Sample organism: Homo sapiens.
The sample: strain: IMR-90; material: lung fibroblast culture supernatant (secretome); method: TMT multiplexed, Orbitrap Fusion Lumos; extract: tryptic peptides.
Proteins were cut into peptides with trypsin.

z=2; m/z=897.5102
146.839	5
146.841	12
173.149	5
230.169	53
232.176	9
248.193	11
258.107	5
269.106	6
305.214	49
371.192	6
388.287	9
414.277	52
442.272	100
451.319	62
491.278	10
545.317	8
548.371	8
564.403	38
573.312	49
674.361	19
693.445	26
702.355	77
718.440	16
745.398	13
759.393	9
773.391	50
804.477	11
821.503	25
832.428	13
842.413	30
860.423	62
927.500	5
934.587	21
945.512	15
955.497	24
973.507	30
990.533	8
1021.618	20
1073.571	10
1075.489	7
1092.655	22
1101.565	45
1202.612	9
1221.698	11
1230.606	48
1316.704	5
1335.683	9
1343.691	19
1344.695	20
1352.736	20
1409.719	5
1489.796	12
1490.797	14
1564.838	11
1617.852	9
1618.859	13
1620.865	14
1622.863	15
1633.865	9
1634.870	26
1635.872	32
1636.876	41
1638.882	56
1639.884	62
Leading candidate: [TMTpro]-HMEASLQELK[TMTpro]
Match probability: 99%
Competing matches: none
PTMs: a TMTpro tag on the N-terminus and a TMTpro tag on K10
Formula: C66[13C]14H134N16[15N]4O23S
Theoretical neutral mass: 1793.0003 Da
Precursor mass error: +3.1 ppm
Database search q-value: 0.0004
Protein match: Insulin-like growth factor-binding protein 5 (IGFBP5, P24593)
Position in protein: 195-204
Precursor neutral mass: 1793.006 Da
Stretches of unproven order: none
Ions assigned:
146.839	5 = ?
146.841	12 = ?
173.149	5 = ?
230.169	53 = ?
232.176	9 = ?
248.193	11 = ?
258.107	5 = internal QE
269.106	6 = ?
305.214	49 = whole tag
371.192	6 = internal LQE
388.287	9 = ?
414.277	52 = a1+
442.272	100 = b1+
451.319	62 = y1+
491.278	10 = ?
545.317	8 = a2+
548.371	8 = ?
564.403	38 = y2+
573.312	49 = b2+
674.361	19 = a3+
693.445	26 = y3+
702.355	77 = b3+
718.440	16 = ?
745.398	13 = a4+
759.393	9 = ?
773.391	50 = b4+
804.477	11 = y4-NH3+
821.503	25 = y4+
832.428	13 = a5+
842.413	30 = b5-H2O+
860.423	62 = b5+
927.500	5 = ?
934.587	21 = y5+
945.512	15 = a6+
955.497	24 = b6-H2O+
973.507	30 = b6+
990.533	8 = ?
1021.618	20 = y6+
1073.571	10 = a7+
1075.489	7 = ?
1092.655	22 = y7+
1101.565	45 = b7+
1202.612	9 = a8+
1221.698	11 = y8+
1230.606	48 = b8+
1316.704	5 = ?
1335.683	9 = ?
1343.691	19 = b9+
1344.695	20 = b9+ isotope
1352.736	20 = y9+
1409.719	5 = ?
1489.796	12 = ?
1490.797	14 = ?
1564.838	11 = ?
1617.852	9 = ?
1618.859	13 = ?
1620.865	14 = ?
1622.863	15 = ?
1633.865	9 = ?
1634.870	26 = ?
1635.872	32 = ?
1636.876	41 = ?
1638.882	56 = ?
1639.884	62 = ?